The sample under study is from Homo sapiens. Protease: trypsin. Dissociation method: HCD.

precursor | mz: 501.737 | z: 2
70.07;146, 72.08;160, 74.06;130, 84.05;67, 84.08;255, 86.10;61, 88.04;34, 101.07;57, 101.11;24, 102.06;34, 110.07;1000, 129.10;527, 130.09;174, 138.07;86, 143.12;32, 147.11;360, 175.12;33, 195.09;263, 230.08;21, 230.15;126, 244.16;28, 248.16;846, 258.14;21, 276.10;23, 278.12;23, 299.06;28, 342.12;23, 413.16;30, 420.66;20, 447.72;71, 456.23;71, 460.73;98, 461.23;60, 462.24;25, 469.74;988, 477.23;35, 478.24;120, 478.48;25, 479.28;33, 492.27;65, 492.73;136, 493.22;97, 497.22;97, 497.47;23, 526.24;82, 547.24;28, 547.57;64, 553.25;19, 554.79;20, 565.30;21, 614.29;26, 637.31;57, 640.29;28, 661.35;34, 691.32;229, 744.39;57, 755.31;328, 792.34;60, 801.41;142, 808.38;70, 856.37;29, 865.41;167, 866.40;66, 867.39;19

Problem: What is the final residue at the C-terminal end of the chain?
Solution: K, that is, lysine.

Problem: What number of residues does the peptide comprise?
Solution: The peptide has 9 residues.

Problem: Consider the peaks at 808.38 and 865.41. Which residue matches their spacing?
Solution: Peak-to-peak difference 57.03; matches glycine (G), residue mass 57.02.

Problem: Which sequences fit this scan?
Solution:
* HGM[+15.9949]ALNDTK	high

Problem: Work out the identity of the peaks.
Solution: y1 (147.11), y2 (248.16), y4 (477.23), y6 (661.35), y7 (808.38), y8 (865.41), b2 (195.09), b3 (342.12), b4 (413.16), b5 (526.24), b6 (640.29), b7 (755.31), b8 (856.37), y1-H2O (129.10), y1-NH3 (130.09), y2-H2O (230.15), y7-CH4SO (744.39), y8-CH4SO (801.41), b3-CH4SO (278.12), b5-CH4SO (462.24), b7-CH4SO (691.32), prec-CH4SO++ (469.74), prec-H2O++ (492.73), prec-NH3++ (493.22), int. ND (230.08), int. GM[+15.9949]A (276.10), T immonium (74.06), K-NH3 immonium (84.08), L/I immonium (86.10), D immonium (88.04), K immonium (101.11), H immonium (110.07)

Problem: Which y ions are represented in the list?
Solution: y1, y2, y4, y6, y7 and y8.